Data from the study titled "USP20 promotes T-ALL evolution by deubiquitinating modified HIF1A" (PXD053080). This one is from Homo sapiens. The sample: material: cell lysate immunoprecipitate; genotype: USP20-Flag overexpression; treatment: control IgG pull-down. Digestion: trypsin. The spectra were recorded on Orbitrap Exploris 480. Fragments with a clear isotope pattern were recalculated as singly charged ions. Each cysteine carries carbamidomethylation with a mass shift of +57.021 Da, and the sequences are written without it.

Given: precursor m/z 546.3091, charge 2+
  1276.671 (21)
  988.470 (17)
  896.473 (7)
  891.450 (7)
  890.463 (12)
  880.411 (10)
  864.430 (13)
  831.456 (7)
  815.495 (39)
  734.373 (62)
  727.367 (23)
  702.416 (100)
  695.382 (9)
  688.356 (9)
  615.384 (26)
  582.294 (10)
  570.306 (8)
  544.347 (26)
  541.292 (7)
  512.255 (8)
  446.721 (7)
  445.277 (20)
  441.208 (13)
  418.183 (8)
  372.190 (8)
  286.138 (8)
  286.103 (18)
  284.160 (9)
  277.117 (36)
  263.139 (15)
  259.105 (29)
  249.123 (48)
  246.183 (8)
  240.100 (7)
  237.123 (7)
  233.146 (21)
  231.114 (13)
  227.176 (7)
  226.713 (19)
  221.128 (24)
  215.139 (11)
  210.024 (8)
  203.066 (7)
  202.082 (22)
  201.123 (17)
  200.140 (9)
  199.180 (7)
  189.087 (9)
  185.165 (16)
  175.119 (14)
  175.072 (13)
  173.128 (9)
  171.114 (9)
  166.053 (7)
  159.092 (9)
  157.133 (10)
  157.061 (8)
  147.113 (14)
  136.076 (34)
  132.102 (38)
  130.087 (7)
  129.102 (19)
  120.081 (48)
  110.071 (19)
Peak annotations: 147.11 is y1 | 246.18 is y2 | 445.28 is y4 | 544.35 is y5 | 615.38 is y6 | 702.42 is y7 | 815.50 is y8 | 277.12 is b2 | 129.10 is y1-H2O | 130.09 is y1-NH3 | 259.11 is b2-H2O | 372.19 is b3-H2O | 249.12 is a2 | 120.08 is immonium F
Candidate sequences: {"EFISAVAQVK": "very strong, 99%"}
Modified residues: none
Formula: C50H82N12O15
Mass error: +1.3 ppm
Share of listed intensity explained: 39%
Backbone bonds with an ion: 7 of 9
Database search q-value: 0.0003
Source protein: Protein furry homolog-like (FRYL, O94915)
Organism: Homo sapiens
Precursor neutral mass: 1090.604 Da
Order not shown by the fragments: E1-F2, A7-Q8